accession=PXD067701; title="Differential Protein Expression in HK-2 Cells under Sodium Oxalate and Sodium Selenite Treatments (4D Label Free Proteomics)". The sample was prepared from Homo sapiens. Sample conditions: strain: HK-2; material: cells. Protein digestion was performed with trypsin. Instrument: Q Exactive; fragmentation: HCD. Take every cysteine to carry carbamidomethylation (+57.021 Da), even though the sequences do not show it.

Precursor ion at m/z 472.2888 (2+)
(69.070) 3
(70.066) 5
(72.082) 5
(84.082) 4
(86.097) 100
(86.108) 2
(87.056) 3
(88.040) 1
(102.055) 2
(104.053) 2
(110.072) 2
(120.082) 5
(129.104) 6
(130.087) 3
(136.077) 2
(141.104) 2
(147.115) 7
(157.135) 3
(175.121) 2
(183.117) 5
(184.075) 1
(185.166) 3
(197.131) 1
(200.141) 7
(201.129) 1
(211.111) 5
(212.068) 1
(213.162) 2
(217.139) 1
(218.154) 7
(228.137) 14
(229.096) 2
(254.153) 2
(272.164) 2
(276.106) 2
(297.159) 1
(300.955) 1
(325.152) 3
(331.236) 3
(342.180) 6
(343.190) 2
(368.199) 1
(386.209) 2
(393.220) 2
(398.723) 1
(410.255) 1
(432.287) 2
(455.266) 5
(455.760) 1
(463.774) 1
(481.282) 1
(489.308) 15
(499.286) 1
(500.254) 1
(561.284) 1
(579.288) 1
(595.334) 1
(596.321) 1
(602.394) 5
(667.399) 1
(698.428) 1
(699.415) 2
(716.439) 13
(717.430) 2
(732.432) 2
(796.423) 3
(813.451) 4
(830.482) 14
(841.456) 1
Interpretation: INNLGTIAK
Probability: 99%
Mods: none
Elemental formula: C41H74N12O13
Calculated monoisotopic mass: 942.5498 Da
Precursor error: +14.0 ppm
Intensity explained: 75%
Cleavages seen: 8 of 8
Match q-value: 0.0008
Observed mass: 942.563 Da
Peak assignments:
147.115  y1
218.154  y2
331.236  y3
432.287  y4
489.308  y5
602.394  y6
716.439  y7
830.482  y8
228.137  b2
342.180  b3
455.266  b4
129.104  y1-H2O
130.087  y1-NH3
201.129  y2-NH3
698.428  y7-H2O
699.415  y7-NH3
813.451  y8-NH3
211.111  b2-NH3
325.152  b3-NH3
595.334  b6-H2O
200.141  a2
463.774  prec-NH3^2
229.096  NN internal
254.153  LGT-H2O internal
272.164  LGT internal
386.209  NLGT internal
84.082  imm. K-NH3
86.097  imm. L/I
87.056  imm. N